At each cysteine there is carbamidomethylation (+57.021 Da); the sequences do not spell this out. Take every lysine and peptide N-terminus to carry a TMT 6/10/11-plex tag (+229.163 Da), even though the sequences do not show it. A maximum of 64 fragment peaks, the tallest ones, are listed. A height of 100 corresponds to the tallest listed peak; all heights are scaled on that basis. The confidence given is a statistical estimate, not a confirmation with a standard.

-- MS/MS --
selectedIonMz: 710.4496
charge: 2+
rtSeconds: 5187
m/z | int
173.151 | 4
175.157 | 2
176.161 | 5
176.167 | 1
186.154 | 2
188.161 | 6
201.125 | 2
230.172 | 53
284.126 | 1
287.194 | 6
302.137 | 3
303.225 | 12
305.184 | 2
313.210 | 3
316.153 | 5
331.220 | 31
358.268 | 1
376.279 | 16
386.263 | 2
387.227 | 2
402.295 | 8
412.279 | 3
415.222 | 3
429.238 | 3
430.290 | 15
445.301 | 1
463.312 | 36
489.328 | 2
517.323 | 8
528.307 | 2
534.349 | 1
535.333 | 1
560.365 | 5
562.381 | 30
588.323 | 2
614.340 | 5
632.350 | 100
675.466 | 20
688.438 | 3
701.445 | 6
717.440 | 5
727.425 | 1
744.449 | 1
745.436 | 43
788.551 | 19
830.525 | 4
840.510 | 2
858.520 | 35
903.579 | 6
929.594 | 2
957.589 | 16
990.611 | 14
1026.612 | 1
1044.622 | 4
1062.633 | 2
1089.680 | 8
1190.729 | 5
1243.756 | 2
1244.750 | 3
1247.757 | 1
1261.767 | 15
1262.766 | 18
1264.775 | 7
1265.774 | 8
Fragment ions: 230.17 [whole tag]; 284.13 [internal VSD-H2O]; 302.14 [internal VSD]; 303.23 [a1]; 316.15 [internal SDI]; 331.22 [b1]; 358.27 [y1-H2O]; 376.28 [y1]; 386.26 [y5-NH3(2+)]; 402.30 [a2]; 412.28 [b2-H2O]; 415.22 [internal VSDI]; 429.24 [internal SDII]; 430.29 [b2]; 445.30 [y2-H2O]; 463.31 [y2]; 489.33 [a3]; 517.32 [b3]; 562.38 [y3]; 614.34 [b4-H2O]; 632.35 [b4]; 675.47 [y4]; 701.45 [p-H2O(2+)]; 717.44 [a5]; 727.43 [b5-H2O]; 745.44 [b5]; 788.55 [y5]; 830.53 [a6]; 840.51 [b6-H2O]; 858.52 [b6]; 903.58 [y6]; 929.59 [a7]; 957.59 [b7]; 990.61 [y7]; 1026.61 [b8-H2O]; 1044.62 [b8]; 1089.68 [y8]
Candidate peptides:
- TVSDIIVSK (prob. 0.99)
Modifications: only the fixed ones; Monoisotopic mass: 1418.8750 Da; Precursor error: +6.8 ppm; Share of listed intensity explained: 82%; Backbone bonds with an ion: 8 of 8; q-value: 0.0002; Protein's organism: Desulfitobacterium hafniense; Observed mass: 1418.885 Da; Residues the ladder does not order: none

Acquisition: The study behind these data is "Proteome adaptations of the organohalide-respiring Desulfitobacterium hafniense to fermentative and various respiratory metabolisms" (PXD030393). The sample analysed here came from Desulfitobacterium hafniense DCB-2. Experimental condition: strain: DCB-2; material: cells; extract: OFF-Gel peptide fraction; fraction: 07. enzyme=trypsin. Fragmentation by HCD; spectra measured on Orbitrap Fusion Lumos.